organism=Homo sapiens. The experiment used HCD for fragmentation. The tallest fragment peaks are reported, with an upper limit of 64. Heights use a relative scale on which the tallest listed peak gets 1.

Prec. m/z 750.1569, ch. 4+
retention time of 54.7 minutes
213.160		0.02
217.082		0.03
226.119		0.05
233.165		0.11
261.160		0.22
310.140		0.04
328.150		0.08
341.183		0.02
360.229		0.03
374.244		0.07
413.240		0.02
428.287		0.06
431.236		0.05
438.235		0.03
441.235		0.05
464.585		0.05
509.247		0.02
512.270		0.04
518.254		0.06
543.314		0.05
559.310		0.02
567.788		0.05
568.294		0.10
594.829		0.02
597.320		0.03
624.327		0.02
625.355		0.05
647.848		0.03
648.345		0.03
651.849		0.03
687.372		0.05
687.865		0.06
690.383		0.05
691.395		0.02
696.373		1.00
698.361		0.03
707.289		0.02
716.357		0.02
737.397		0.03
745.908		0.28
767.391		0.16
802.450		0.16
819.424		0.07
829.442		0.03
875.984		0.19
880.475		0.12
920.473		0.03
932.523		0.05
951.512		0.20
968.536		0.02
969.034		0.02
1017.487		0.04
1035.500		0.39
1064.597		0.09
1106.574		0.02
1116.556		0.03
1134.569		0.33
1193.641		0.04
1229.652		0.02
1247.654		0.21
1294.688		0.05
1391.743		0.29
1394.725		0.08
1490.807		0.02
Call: KTVVDFETDVLFLVPTEIALAQHRANA
Chance of being right: 0.99
Molecular formula: C136H217N35O41
Calculated mass: 2996.5971 Da
Share of listed intensity explained: 94%
Matched peaks:
213.160		0.02 = internal VL
217.082		0.03 = internal TD
226.119		0.05 = ?
233.165		0.11 = internal LF-CO
261.160		0.22 = internal LF
310.140		0.04 = internal PTE-H2O
328.150		0.08 = internal PTE
341.183		0.02 = ?
360.229		0.03 = internal VLF
374.244		0.07 = internal LFL
413.240		0.02 = ?
428.287		0.06 = b4+
431.236		0.05 = y4+
438.235		0.03 = ?
441.235		0.05 = internal PTEI
464.585		0.05 = y13+++
509.247		0.02 = b9-H2O++
512.270		0.04 = internal PTEIA
518.254		0.06 = b9++
543.314		0.05 = b5+
559.310		0.02 = ?
567.788		0.05 = b10++
568.294		0.10 = y5+
594.829		0.02 = ?
597.320		0.03 = y11++
624.327		0.02 = b11++
625.355		0.05 = internal PTEIAL
647.848		0.03 = y12++
648.345		0.03 = y12++ M+1
651.849		0.03 = ?
687.372		0.05 = y13-H2O++
687.865		0.06 = y13-NH3++
690.383		0.05 = b6+
691.395		0.02 = ?
696.373		1.00 = y13++
698.361		0.03 = ?
707.289		0.02 = ?
716.357		0.02 = ?
737.397		0.03 = y14-NH3++
745.908		0.28 = y14++
767.391		0.16 = y7+
802.450		0.16 = y15++
819.424		0.07 = b7+
829.442		0.03 = ?
875.984		0.19 = y16++
880.475		0.12 = y8+
920.473		0.03 = b8+
932.523		0.05 = y17++
951.512		0.20 = y9+
968.536		0.02 = ?
969.034		0.02 = ?
1017.487		0.04 = b9-H2O+
1035.500		0.39 = b9+
1064.597		0.09 = y10+
1106.574		0.02 = a10+
1116.556		0.03 = b10-H2O+
1134.569		0.33 = b10+
1193.641		0.04 = y11+
1229.652		0.02 = b11-H2O+
1247.654		0.21 = b11+
1294.688		0.05 = y12+
1391.743		0.29 = y13+
1394.725		0.08 = b12+
1490.807		0.02 = y14+